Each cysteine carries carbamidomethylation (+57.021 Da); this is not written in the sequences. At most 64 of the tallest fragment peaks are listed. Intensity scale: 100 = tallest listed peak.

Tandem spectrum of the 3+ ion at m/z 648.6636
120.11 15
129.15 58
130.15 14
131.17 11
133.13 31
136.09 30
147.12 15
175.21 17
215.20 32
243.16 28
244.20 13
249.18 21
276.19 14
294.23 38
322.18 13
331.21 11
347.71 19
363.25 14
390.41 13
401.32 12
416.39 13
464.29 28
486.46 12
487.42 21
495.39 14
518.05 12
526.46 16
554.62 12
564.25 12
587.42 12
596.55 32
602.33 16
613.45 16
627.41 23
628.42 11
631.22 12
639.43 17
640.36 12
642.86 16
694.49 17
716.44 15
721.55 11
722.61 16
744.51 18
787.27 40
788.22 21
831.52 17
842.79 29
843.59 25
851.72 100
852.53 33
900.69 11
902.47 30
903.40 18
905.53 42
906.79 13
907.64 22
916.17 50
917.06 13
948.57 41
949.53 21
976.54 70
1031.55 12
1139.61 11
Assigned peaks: 129.15 [y1-H2O+]; 147.12 [y1+]; 215.20 [a2+]; 243.16 [b2+]; 416.39 [y3+]; 486.46 [b8++]; 487.42 [y4+ or y9++]; 602.33 [y5+]; 642.86 [p-H2O+++]; 716.44 [y6+]; 722.61 [y13++]; 787.27 [y14++]; 831.52 [y7+]; 851.72 [y15++]; 902.47 [y8+]; 903.40 [y8+ 13C]; 916.17 [y16++]
Assignment: LEEELRNSAADNDALRK [confident]
PTMs: none | Mass error: -1.0 ppm | Matched intensity: 35% | Backbone bonds with an ion: 11 of 16 | Protein match: Uncharacterized protein (A0A913WWE5) | Species: Exaiptasia diaphana | Observed mass: 1942.969 Da | Order not shown by the fragments: L5-S8, D13-A14, L15-R16

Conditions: organism=Exaiptasia diaphana. Sample details: material: host tissue fraction (symbionts removed). For digestion, trypsin was used. Mass spectrometer: Orbitrap Fusion Lumos. Fragmentation method: HCD. Fragments were measured at unit resolution, so match them within 0.5 m/z.